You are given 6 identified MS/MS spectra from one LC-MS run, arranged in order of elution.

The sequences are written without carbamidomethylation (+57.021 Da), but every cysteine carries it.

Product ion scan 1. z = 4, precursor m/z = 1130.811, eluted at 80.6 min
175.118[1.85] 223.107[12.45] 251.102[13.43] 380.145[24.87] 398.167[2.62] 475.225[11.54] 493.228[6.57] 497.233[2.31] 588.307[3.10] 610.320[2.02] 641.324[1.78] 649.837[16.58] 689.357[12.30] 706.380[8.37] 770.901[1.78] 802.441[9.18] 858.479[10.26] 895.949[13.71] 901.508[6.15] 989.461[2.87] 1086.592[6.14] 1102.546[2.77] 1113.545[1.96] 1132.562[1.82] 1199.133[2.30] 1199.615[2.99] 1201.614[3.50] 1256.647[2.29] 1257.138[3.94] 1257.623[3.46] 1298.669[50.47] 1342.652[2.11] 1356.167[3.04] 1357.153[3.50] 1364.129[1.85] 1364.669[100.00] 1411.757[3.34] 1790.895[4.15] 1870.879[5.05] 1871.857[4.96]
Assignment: (+42.01)-KLCYVALDFEQEMATVASSSSLEKSYELPDGQVITIGNER (90%)
Chemical formula: C196H311N49O69S2; Intensity explained: 58%; Protein: POTE ankyrin domain family member F (POTEF, A5A3E0); Protein's organism: Homo sapiens; Observed mass: 4519.215 Da
Ions assigned:
175.118 y1+
475.225 y4+
588.307 y5+
689.357 y6+
802.441 y7+
901.508 y8+
1086.592 y10+
1201.614 y11+
1298.669 y12+
649.837 y12++
1411.757 y13+
706.380 y13++
770.901 y14++
1790.895 y16+
895.949 y16++
223.107 int(SY-CO)
251.102 int(SY)
380.145 int(SYE)
398.167 int(PDGQ)
493.228 int(SYEL)
497.233 int(PDGQV)
610.320 int(PDGQVI)

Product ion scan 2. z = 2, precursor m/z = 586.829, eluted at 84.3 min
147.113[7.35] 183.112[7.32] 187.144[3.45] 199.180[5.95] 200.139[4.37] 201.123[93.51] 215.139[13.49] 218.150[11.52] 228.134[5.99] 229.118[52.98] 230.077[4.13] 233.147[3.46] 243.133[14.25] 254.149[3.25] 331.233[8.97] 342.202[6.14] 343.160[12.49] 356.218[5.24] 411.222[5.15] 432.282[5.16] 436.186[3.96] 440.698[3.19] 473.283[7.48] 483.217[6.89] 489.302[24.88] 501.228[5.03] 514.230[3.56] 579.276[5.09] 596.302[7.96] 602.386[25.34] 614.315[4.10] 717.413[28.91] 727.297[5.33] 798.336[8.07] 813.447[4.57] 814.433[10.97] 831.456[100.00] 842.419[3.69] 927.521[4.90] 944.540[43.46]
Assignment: DLINN(+0.98)LGTIAK (99%)
Chemical formula: C51H89N13O18; Intensity explained: 82%; Observed mass: 1171.643 Da
Ions assigned:
147.113 y1+
218.150 y2+
331.233 y3+
432.282 y4+
489.302 y5+
602.386 y6+
717.413 y7+
831.456 y8+
944.540 y9+
229.118 b2+
342.202 b3+
842.419 b8+
200.139 y2-H2O+
813.447 y8-H2O+
814.433 y8-NH3+
927.521 y9-NH3+
201.123 a2+
187.144 int(TI-CO)
215.139 int(TI)
228.134 int(IN)
230.077 int(NN(+0.98))
343.160 int(INN(+0.98))

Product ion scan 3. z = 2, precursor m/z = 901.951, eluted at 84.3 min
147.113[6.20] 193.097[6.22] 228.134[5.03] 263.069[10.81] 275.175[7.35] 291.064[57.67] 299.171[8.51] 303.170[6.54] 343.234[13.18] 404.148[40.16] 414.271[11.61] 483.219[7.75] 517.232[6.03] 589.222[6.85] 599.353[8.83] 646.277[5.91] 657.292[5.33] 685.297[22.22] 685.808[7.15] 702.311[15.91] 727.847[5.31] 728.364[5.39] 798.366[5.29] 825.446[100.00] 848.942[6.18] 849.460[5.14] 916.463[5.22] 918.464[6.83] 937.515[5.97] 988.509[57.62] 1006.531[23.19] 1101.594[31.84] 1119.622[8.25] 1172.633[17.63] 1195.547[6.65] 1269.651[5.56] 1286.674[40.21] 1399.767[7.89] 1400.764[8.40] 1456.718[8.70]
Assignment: CELIN(+0.98)ALYPEGQAPVK (99%)
Chemical formula: C80H127N19O26S; Intensity explained: 45%; Protein: Transgelin-2 (TAGLN2, P37802); Protein's organism: Homo sapiens; Observed mass: 1801.887 Da
Ions assigned:
147.113 y1+
343.234 y3+
414.271 y4+
599.353 y6+
825.446 y8+
988.509 y9+
1101.594 y10+
1172.633 y11+
702.311 b6+
1269.651 y12-H2O+
798.366 b7-NH3+
483.219 int(PEGQA)

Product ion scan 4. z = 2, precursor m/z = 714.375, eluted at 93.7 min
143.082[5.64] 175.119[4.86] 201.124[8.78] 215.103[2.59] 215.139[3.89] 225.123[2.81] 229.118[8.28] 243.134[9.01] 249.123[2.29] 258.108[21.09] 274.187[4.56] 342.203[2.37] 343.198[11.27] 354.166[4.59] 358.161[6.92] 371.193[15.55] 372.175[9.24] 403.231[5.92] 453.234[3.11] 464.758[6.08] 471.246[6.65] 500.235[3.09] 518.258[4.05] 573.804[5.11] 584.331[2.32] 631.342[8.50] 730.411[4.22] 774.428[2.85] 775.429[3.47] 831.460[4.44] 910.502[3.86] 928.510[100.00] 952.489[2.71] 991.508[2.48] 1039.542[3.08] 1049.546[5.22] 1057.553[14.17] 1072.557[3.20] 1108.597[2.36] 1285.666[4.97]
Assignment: (+43.01)-VDLEPTVIDEVR (99%)
Chemical formula: C61H102N16O23; Intensity explained: 80%; Observed mass: 1426.735 Da
Ions assigned:
175.119 y1+
274.187 y2+
403.231 y3+
518.258 y4+
631.342 y5+
730.411 y6+
831.460 y7+
928.510 y8+
464.758 y8++
1057.553 y9+
1285.666 y11+
143.082 b1+
258.108 b2+
371.193 b3+
500.235 b4+
1039.542 y9-H2O+
343.198 a3+
201.124 int(TV)
215.139 int(LE-CO)
225.123 int(LE-H2O)
229.118 int(DL)
243.134 int(LE)
358.161 int(DLE)

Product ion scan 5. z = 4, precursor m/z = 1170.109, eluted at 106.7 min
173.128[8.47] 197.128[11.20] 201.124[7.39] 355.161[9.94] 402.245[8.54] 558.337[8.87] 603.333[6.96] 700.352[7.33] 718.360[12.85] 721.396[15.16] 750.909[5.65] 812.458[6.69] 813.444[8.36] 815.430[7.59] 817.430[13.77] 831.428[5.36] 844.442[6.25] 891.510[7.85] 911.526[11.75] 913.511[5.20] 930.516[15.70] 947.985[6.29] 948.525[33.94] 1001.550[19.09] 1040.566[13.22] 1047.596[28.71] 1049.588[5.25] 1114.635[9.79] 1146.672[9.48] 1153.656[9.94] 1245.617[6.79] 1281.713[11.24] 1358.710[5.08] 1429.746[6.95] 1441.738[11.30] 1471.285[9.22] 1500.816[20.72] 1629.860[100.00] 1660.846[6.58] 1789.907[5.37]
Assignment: RRCLYASVLTAQPRLM(+15.99)EPIYLVEIQCPEQVVGGIYGVLNR (90%)
Chemical formula: C207H338N58O59S3; Intensity explained: 50%; Protein: Elongation factor 2 (EEF2, P13639); Protein's organism: Homo sapiens; Observed mass: 4676.407 Da
Ions assigned:
402.245 y3+
558.337 y5+
721.396 y6+
891.510 y8+
948.525 y9+
1047.596 y10+
1146.672 y11+
1500.816 y14+
750.909 y14++
1660.846 y15+
1629.860 y28++
355.161 int(PEQ)

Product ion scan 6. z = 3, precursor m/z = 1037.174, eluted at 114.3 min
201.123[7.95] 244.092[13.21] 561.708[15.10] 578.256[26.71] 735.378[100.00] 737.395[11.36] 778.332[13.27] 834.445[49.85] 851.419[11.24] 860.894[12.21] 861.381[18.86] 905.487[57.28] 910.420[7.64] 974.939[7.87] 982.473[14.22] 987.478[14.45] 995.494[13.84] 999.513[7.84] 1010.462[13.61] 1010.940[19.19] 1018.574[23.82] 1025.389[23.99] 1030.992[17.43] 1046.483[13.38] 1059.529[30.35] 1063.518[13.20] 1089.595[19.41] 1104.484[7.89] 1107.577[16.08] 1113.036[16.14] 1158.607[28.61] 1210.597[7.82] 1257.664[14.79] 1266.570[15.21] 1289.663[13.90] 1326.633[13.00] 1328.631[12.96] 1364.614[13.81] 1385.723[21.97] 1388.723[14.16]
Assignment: RDDYEVSCPELDQLVEAALAVPGVYGSR as its M+1 isotope (90%)
Chemical formula: C134H210N36O47S; Intensity explained: 46%; Protein: Galactokinase (GALK1, P51570); Protein's organism: Homo sapiens; Observed mass: 3108.500 Da (M+1 peak)
Ions assigned:
735.378 y7+
834.445 y8+
905.487 y9+
1018.574 y10+
1089.595 y11+
1289.663 y13+
778.332 b6+
1025.389 b8+
860.894 b14++
910.420 b15++
974.939 b16++
1010.462 b17++
244.092 int(DQ)

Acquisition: The biological source of the sample is Homo sapiens. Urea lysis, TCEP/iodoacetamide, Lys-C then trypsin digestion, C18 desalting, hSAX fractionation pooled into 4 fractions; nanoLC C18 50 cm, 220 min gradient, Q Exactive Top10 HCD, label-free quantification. Sample details: strain: NB4; material: cells; medium: RPMI-1640; method: label-free nanoLC-MS/MS, Q Exactive, Top10 HCD. The peptide ions were fragmented by HCD.